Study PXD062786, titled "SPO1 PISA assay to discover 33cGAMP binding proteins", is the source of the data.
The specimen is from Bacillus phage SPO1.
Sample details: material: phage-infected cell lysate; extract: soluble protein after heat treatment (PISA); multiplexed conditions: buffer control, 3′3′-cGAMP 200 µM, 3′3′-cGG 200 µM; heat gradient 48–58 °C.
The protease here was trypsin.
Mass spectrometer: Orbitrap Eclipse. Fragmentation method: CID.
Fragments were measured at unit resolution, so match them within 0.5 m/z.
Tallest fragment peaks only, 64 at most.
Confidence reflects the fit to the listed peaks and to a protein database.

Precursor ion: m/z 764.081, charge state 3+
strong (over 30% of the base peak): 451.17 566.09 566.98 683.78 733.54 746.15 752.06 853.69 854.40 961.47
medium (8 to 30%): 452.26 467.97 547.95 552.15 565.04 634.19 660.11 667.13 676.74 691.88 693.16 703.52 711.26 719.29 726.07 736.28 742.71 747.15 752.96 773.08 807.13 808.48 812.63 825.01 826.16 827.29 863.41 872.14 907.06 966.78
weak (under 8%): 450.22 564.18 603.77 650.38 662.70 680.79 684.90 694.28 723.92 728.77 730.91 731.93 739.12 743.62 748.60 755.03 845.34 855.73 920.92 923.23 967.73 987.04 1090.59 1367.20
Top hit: [TMTpro]-ELIISM[Dioxidation]DEVVGTTDK[TMTpro]
Confidence in the match: leaning
Neutral mass: 2289.221 Da
Peak annotations:
m/z 733.54: b10²⁺
m/z 683.78: b9²⁺
m/z 451.17: y1
m/z 566.09: y2
m/z 853.69: b13-H2O²⁺
m/z 812.63: b12²⁺
m/z 667.13: y3
m/z 634.19: y9²⁺ or b8²⁺
m/z 863.41: y13-H2O²⁺ or b13²⁺
m/z 660.11: b3
m/z 872.14: y13²⁺
m/z 452.26: y1 M+1